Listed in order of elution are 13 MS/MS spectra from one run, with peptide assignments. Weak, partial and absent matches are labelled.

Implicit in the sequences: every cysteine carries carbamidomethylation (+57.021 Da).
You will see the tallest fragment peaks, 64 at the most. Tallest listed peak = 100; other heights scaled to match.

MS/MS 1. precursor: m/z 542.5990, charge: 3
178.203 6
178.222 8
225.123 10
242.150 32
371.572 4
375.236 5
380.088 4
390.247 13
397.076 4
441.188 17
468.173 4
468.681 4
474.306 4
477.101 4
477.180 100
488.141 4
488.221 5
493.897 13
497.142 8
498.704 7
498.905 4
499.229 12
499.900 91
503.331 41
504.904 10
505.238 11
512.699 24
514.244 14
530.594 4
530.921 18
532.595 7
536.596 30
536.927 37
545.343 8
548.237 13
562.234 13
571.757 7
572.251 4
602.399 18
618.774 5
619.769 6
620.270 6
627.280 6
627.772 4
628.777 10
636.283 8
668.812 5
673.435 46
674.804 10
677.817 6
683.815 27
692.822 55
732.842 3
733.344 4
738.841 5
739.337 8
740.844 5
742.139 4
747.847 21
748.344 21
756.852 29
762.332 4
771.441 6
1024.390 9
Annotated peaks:
m/z 225.123: b2-NH3
m/z 242.150: b2
m/z 390.247: y3
m/z 503.331: y4
m/z 504.904: y14^3
m/z 505.238: y10-H2O^2
m/z 514.244: y10^2
m/z 536.596: p-H2O^3
m/z 536.927: p-NH3^3
m/z 571.757: y11^2
m/z 602.399: y5
m/z 627.280: y12-H2O^2
m/z 627.772: y12-NH3^2
m/z 636.283: y12^2
m/z 673.435: y6
m/z 683.815: y13-H2O^2
m/z 692.822: y13^2
m/z 747.847: y14-H2O^2
m/z 748.344: y14-NH3^2
m/z 756.852: y14^2
m/z 1024.390: b10
Matches:
#1 IQIEDGSGDAVLSRK with a calcium ion in place of two protons (+37.947 Da); the site is not settled: 90%

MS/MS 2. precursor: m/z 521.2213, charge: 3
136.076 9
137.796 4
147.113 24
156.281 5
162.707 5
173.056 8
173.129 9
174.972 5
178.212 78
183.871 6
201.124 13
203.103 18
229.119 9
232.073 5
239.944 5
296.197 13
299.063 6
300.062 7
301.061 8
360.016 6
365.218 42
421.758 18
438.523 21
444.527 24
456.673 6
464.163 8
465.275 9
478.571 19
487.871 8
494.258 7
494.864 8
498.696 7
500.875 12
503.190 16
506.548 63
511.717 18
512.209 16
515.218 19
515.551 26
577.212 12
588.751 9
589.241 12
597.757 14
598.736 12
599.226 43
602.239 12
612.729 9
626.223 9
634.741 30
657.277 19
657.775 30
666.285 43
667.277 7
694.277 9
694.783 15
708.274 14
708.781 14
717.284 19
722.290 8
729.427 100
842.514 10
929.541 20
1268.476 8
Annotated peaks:
m/z 136.076: imm. Y
m/z 147.113: y1
m/z 203.103: a2
m/z 365.218: y3
m/z 444.527: y10^3
m/z 494.258: y4
m/z 515.218: p-H2O^3
m/z 515.551: p-NH3^3
m/z 588.751: y9-H2O^2
m/z 589.241: y9-NH3^2
m/z 597.757: y9^2
m/z 599.226: b9^2
m/z 626.223: b10-NH3^2
m/z 634.741: b10^2
m/z 657.277: y10-H2O^2
m/z 657.775: y10-NH3^2
m/z 666.285: y10^2
m/z 708.274: b11^2
m/z 708.781: b11^2 iso1
m/z 722.290: y11-NH3^2
m/z 1268.476: b10
Matches:
#1 TEHYEEQIEAFK and a calcium ion in place of two protons (+37.947 Da), position not fixed by the fragments: 90%

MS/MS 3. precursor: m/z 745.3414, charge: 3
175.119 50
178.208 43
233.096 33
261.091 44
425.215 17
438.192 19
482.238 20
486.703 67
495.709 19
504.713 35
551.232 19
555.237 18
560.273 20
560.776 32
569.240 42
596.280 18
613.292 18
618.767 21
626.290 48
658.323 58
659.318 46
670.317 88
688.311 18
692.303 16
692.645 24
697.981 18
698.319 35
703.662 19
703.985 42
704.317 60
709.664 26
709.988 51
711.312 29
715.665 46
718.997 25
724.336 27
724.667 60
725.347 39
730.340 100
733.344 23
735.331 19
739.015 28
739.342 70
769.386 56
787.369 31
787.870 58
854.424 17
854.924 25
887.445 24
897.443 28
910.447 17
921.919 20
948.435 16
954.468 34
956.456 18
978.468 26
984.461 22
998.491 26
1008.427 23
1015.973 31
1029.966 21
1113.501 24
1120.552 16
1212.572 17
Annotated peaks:
m/z 175.119: y1
m/z 233.096: a2
m/z 261.091: b2
m/z 425.215: y3
m/z 613.292: y5
m/z 618.767: b11^2
m/z 659.318: b5
m/z 670.317: y6
m/z 711.312: y13^2
m/z 739.342: p-H2O^3
m/z 769.386: y7
m/z 897.443: y8
m/z 921.919: y17-H2O^2
m/z 956.456: a9
m/z 978.468: y18-H2O^2
m/z 984.461: b9
m/z 998.491: y9
Matches:
#1 MELERPGGNEVTQVGSTSYR with an aluminium ion in place of three protons (+23.958 Da); the site is not settled: 90%

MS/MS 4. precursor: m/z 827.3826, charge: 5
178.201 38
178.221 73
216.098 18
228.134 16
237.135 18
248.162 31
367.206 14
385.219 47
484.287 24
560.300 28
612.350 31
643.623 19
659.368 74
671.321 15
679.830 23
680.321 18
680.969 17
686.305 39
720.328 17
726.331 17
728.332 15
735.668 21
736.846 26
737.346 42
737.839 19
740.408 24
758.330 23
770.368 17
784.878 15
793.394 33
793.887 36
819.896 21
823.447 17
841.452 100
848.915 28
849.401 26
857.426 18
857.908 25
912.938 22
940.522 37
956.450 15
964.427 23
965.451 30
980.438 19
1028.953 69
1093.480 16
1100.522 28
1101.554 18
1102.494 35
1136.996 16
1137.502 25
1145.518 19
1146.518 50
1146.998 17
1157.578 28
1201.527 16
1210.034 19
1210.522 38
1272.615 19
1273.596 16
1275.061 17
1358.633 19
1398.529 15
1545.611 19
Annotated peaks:
m/z 216.098: SQ internal
m/z 228.134: LN internal
m/z 237.135: HV internal
m/z 248.162: y2
m/z 367.206: y3-H2O
m/z 385.219: y3
m/z 484.287: y4
m/z 560.300: b4
m/z 612.350: y5
m/z 659.368: b5
m/z 671.321: y12-H2O^2
m/z 680.321: y12^2
m/z 686.305: b16^3
m/z 728.332: y13-H2O^2
m/z 737.346: y13^2
m/z 740.408: y6
m/z 770.368: b12^2
m/z 784.878: y14-H2O^2
m/z 793.887: y14^2
m/z 819.896: b13^2
m/z 823.447: y7-H2O
m/z 841.452: y7
m/z 848.915: y15-H2O^2
m/z 849.401: y15-NH3^2
m/z 857.908: y15^2
m/z 912.938: y16-H2O^2
m/z 940.522: y8
m/z 956.450: y17-H2O^2
m/z 964.427: b15^2
m/z 965.451: y17^2
m/z 1028.953: b16^2
m/z 1093.480: b17-H2O^2
m/z 1102.494: b17^2
m/z 1136.996: b18-H2O^2
m/z 1137.502: b18-NH3^2
m/z 1145.518: b9
m/z 1157.578: y10
m/z 1201.527: b19-NH3^2
m/z 1210.034: b19^2
m/z 1272.615: y11
m/z 1273.596: b10
Matches:
#1 KFFHVPNCDKHEVCEEFSQQLNSN[+0.9840]GCVTQQVHTK: 45%
#2 KFFHVPNCDKHEVCEEFSQQLNSNGCVTQQVHTK via the M+1 peak: 20%
#3 KFFHVPNCDKHEVCEEFSQQLN[+0.9840]SNGCVTQQVHTK: 20%
#4 KFFHVPNCDKHEVCEEFSQQ[+0.9840]LNSNGCVTQQVHTK: 5%
The 1 Da shift has two readings: isotope or deamidation.

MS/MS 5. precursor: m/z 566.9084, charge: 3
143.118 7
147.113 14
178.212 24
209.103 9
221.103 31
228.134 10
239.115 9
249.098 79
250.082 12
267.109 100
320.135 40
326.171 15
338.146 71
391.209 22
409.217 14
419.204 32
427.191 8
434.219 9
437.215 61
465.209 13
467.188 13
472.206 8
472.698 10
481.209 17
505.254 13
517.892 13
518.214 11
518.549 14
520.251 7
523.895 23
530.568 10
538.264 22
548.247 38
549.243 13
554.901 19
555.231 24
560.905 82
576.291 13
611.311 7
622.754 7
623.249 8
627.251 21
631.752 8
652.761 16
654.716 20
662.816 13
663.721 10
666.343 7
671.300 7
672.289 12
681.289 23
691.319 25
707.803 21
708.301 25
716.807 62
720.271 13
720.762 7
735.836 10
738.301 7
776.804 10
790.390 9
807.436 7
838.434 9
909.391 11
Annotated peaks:
m/z 147.113: y1
m/z 209.103: HA internal
m/z 239.115: a2
m/z 249.098: b2-H2O
m/z 267.109: b2
m/z 320.135: b3-H2O
m/z 338.146: b3
m/z 409.217: a4
m/z 419.204: b4-H2O
m/z 437.215: b4
m/z 472.206: y7-H2O^2
m/z 472.698: y7-NH3^2
m/z 481.209: y7^2
m/z 523.895: y13^3
m/z 548.247: b5-H2O
m/z 560.905: p-H2O^3
m/z 622.754: y10-H2O^2
m/z 631.752: y10^2
m/z 654.716: b11-H2O^2
m/z 663.721: b11^2
m/z 672.289: y11-H2O^2
m/z 681.289: y11^2
m/z 707.803: y12-H2O^2
m/z 708.301: y12-NH3^2
m/z 716.807: y12^2
m/z 720.271: b12^2
m/z 738.301: b7
m/z 776.804: b13^2
Matches:
#1 EHAVEGDCDFQLLK + a calcium ion in place of two protons (+37.947 Da) (site open): 90%

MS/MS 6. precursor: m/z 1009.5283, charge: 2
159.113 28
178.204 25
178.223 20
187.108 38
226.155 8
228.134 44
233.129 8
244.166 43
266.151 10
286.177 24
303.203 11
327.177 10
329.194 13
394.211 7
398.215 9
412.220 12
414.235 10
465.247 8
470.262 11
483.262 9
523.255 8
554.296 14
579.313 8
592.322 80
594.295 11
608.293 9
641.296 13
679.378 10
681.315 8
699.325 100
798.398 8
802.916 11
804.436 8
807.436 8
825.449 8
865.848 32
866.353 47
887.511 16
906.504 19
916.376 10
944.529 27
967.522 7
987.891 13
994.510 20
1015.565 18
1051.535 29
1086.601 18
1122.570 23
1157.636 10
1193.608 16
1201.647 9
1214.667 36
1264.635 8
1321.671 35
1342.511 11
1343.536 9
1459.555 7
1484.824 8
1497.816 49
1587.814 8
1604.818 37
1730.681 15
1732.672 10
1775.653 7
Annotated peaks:
m/z 159.113: a2
m/z 187.108: b2
m/z 228.134: VGA internal
m/z 286.177: b3
m/z 327.177: y3-H2O
m/z 412.220: VQPS internal
m/z 414.235: b4
m/z 679.378: b7-H2O
m/z 699.325: y6
m/z 798.398: y7
m/z 802.916: y17^2
m/z 807.436: b9-H2O
m/z 825.449: b9
m/z 967.522: b11
m/z 994.510: y9
m/z 1051.535: y10
m/z 1122.570: y11
m/z 1193.608: y12
m/z 1264.635: y13
m/z 1321.671: y14
m/z 1604.818: y17
Matches:
#1 SVVQPSVGAAAGPVVPPCP[+15.9949]GR: 25%
#2 SVVQPSVGAAAGPVVP[+15.9949]PCPGR: 25%
#3 SVVQPSVGAAAGPVVPP[+15.9949]CPGR: 25%
Too few site-determining ions to place the modification firmly.

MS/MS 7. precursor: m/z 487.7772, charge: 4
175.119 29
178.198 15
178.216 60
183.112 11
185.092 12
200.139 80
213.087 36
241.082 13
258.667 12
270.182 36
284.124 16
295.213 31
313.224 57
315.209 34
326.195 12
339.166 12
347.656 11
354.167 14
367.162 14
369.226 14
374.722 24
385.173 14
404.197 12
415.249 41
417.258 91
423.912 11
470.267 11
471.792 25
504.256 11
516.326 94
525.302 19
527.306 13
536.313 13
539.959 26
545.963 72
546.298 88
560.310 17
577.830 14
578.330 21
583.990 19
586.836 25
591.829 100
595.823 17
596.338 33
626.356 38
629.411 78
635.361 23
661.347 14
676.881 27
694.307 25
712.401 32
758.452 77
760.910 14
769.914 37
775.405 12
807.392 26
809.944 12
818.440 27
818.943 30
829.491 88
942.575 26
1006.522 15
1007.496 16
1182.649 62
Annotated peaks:
m/z 175.119: y1
m/z 183.112: b2-NH3
m/z 185.092: PD-CO internal
m/z 200.139: b2
m/z 213.087: PD internal
m/z 258.667: y4^2
m/z 284.124: PDA internal
m/z 295.213: b3-H2O
m/z 313.224: b3
m/z 315.209: y5^2
m/z 385.173: PDAT internal
m/z 415.249: y7^2
m/z 417.258: y3
m/z 471.792: y8^2
m/z 516.326: y4
m/z 525.302: b5
m/z 527.306: y9-H2O^2
m/z 536.313: y9^2
m/z 545.963: y15^3
m/z 546.298: y15^3 iso1
m/z 560.310: b11^2
m/z 577.830: y10^2
m/z 578.330: b6-H2O
m/z 595.823: b12^2
m/z 596.338: b6
m/z 626.356: y11^2
m/z 629.411: y5
m/z 676.881: y12^2
m/z 712.401: y13^2
m/z 758.452: y6
m/z 760.910: y14-H2O^2
m/z 769.914: y14^2
m/z 818.440: y15^2
m/z 818.943: y15^2 iso1
m/z 829.491: y7
m/z 942.575: y8
m/z 1006.522: b10
Matches:
#1 AKLPDATPT[-18.0106]ELAELVNKR: 50%
#2 AKLPDAT[-18.0106]PTELAELVNKR: 25%
#3 AKLPDATPTE[-18.0106]LAELVNKR: 15%
Too few site-determining ions to place the modification firmly.

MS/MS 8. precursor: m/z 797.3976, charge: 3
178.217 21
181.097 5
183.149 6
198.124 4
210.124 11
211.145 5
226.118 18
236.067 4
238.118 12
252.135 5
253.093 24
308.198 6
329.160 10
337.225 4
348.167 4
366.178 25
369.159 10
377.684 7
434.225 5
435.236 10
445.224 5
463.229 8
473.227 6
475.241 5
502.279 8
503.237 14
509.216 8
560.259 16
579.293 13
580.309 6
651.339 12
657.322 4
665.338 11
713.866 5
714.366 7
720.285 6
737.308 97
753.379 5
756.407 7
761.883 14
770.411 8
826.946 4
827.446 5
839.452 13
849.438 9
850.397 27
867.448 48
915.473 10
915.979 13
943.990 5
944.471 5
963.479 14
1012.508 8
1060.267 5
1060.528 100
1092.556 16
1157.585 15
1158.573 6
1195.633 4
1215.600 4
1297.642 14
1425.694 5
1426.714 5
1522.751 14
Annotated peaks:
m/z 183.149: PL-CO internal
m/z 211.145: PL internal
m/z 252.135: GPP internal
m/z 253.093: b2
m/z 308.198: PPL internal
m/z 329.160: b6^2
m/z 348.167: b3-H2O
m/z 366.178: b3
m/z 369.159: y6^2
m/z 377.684: b7^2
m/z 434.225: b8^2
m/z 475.241: a4
m/z 503.237: b4
m/z 509.216: y4
m/z 560.259: b5
m/z 579.293: y10^2
m/z 657.322: b6
m/z 714.366: b14^2
m/z 720.285: y6-NH3
m/z 737.308: y6
m/z 761.883: b15-H2O^2
m/z 827.446: b16^2
m/z 839.452: a8
m/z 849.438: b8-H2O
m/z 850.397: y7
m/z 867.448: b8
m/z 915.979: y17^2
m/z 944.471: y18^2
m/z 963.479: y8
m/z 1060.528: y9
m/z 1157.585: y10
m/z 1215.600: b12-H2O
m/z 1297.642: y12-H2O
Matches:
#1 DHLHGPPLPQ[-17.0265]GTPPLLPMSCSR: 65%

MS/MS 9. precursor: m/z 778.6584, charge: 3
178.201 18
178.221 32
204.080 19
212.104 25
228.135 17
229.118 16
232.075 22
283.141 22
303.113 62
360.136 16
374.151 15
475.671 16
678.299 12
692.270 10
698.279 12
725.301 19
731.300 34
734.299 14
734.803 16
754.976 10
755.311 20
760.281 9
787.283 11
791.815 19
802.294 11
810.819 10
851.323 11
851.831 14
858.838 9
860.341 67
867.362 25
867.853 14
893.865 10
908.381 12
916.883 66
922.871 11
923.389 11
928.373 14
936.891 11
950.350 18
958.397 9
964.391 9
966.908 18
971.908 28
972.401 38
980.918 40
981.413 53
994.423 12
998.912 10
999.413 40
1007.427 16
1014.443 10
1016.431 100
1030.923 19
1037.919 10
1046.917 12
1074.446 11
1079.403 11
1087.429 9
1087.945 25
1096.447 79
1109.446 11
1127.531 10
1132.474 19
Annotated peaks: -
Matches: not identified

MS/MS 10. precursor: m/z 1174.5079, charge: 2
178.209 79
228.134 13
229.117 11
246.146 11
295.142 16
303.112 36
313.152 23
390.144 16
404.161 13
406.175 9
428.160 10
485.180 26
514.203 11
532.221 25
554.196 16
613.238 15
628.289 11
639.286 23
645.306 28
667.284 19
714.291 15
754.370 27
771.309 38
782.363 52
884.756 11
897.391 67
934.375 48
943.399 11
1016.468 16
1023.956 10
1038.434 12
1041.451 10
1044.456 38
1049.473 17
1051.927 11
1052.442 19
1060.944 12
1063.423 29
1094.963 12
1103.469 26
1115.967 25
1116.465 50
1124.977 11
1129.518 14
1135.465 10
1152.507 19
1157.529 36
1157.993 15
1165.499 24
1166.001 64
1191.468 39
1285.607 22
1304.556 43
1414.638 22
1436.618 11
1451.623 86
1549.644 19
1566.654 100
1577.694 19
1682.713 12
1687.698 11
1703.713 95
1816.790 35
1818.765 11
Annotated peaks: -
Matches: no peptide assigned

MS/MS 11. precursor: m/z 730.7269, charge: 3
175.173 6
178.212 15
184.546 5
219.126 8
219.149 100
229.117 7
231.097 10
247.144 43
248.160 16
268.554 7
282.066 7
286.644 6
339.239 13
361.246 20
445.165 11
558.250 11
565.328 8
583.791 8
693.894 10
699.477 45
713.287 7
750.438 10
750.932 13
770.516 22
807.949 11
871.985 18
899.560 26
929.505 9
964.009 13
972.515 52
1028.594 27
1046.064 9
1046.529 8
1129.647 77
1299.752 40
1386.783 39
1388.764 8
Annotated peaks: -
Matches: unidentified

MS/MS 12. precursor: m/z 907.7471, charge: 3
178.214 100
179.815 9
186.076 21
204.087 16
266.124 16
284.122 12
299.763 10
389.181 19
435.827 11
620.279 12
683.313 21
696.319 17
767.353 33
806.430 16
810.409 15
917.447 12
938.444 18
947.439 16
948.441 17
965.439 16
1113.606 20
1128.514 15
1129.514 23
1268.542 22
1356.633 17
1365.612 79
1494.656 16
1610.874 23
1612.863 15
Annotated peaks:
m/z 266.124: b2
m/z 620.279: b5
m/z 683.313: y11^2
m/z 696.319: y5
m/z 767.353: b6
m/z 938.444: y7
m/z 947.439: b8-H2O
m/z 948.441: b8-H2O iso1
m/z 965.439: b8
m/z 1128.514: b9
m/z 1268.542: y10
m/z 1356.633: b11
m/z 1365.612: y11
m/z 1494.656: y12
Matches:
#1 HQPQEFPTYVEPTNDEICE[+14.0157]AFR: 25%
#2 HQPQEFPTYVEPTNDEICEAFR[+14.0157]: 10%
Too few site-determining ions to place the modification firmly.

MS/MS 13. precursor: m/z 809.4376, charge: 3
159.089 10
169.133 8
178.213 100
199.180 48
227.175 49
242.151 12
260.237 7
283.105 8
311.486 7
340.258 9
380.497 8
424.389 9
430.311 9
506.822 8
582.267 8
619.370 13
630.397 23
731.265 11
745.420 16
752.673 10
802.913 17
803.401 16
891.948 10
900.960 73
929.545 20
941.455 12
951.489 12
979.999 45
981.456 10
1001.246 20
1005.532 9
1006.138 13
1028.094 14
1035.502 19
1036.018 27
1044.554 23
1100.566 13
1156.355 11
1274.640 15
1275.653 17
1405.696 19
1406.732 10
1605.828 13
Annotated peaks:
m/z 199.180: a2
m/z 227.175: b2
m/z 242.151: LQ internal
m/z 340.258: b3
m/z 430.311: y3
m/z 630.397: y5
m/z 745.420: y6
m/z 802.913: y14^2
m/z 891.948: y16-H2O^2
m/z 900.960: y16^2
m/z 929.545: y8
m/z 951.489: y17^2
m/z 979.999: y18^2
m/z 1035.502: y19-NH3^2
m/z 1044.554: y9
m/z 1100.566: y20^2
m/z 1274.640: y11
m/z 1275.653: y11 iso1
m/z 1405.696: y12
Matches:
#1 ILLQGTPVAQMTEDAIDAER[+14.0157]LK: 85%
Mods: methylation on R20; Molecular formula: C105H180N28O35S; Theoretical neutral mass: 2425.2887 Da; Backbone bonds with an ion: 13 of 21

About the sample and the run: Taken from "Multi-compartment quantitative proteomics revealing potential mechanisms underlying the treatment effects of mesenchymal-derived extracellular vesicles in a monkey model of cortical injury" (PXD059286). Sample from Macaca mulatta. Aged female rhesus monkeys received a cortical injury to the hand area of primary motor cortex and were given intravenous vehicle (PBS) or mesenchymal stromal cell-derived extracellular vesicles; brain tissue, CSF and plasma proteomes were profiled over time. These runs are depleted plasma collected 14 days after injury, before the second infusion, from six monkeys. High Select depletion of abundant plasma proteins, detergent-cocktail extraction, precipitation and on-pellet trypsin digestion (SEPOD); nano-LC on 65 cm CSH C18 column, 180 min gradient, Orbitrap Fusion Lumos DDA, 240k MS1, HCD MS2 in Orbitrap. Recorded for this sample: material: depleted plasma; health: cortical injury of primary motor cortex; time: 14 days after injury (before second infusion). The proteins had been digested by trypsin. Spectra were acquired by HCD fragmentation; the instrument was Orbitrap Fusion Lumos.